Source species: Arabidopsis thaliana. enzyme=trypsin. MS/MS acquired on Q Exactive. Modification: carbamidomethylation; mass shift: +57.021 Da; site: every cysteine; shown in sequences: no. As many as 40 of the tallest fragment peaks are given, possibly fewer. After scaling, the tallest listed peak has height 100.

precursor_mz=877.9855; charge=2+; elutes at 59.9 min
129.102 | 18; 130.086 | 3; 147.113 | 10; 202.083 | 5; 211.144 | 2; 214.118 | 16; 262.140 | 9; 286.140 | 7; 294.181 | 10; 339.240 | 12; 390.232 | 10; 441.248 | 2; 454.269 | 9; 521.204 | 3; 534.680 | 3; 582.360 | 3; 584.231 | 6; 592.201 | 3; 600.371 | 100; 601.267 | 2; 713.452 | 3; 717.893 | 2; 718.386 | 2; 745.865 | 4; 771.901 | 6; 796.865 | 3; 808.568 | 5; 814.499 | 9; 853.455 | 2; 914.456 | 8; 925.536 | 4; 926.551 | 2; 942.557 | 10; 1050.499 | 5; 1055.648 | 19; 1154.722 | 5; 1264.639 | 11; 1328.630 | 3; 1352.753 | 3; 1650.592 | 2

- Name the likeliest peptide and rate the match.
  {"VNSNGEVLQTIPLKDK": "confident"}

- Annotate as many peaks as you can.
  y1-H2O 129.102 | y1-NH3 130.086 | y1 147.113 | int NS 202.083 | int IP 211.144 | b2 214.118 | y2 262.140 | int GEV 286.140 | int PLK 339.240 | y3 390.232 | int PLKD 454.269 | y5-H2O 582.360 | b6-NH3 584.231 | y5 600.371 | b6 601.267 | y6 713.452 | y7 814.499 | y8-NH3 925.536 | y8 942.557 | y9 1055.648 | y10 1154.722